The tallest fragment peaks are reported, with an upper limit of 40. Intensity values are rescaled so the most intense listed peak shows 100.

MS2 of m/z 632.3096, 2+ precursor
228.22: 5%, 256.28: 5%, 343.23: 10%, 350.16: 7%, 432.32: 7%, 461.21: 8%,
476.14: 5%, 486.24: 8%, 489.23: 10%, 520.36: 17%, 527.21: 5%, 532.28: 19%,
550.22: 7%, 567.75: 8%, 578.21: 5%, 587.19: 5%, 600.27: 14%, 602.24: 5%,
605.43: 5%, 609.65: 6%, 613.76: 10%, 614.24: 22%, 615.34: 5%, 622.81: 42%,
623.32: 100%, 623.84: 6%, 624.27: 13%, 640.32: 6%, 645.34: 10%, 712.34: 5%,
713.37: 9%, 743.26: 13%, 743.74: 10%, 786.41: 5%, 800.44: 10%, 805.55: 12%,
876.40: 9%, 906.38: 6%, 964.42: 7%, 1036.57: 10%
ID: QVC[Carbamidomethyl]AC[Carbamidomethyl]LAQVSK
P(correct): 99%
PTMs: carbamidomethylation on C3 and carbamidomethylation on C5 | Precursor error: -5.1 ppm | Matched intensity: 39% | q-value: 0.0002 | Protein: Sperm-associated antigen 6 (AB1Y20_022743, A0AB34JKE8) | Measured neutral mass: 1262.605 Da
Assignments:
mz,ion
623.32,precursor-H2O^2+
532.28,y(5)
805.55,y(7)
645.34,y(6)
1036.57,y(9)
876.40,y(8)
461.21,y(4)
786.41,b(7)-NH3
602.24,b(5)-NH3
228.22,b(2)

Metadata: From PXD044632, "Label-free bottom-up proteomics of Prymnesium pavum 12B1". The sample derives from Prymnesium parvum. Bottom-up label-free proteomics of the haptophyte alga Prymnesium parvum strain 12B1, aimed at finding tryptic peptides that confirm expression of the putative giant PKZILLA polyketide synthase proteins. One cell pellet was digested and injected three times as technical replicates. Protein cleavage by trypsin. Spectra from Orbitrap Fusion, fragmentation method CID. Fragment tolerance: 0.5 m/z.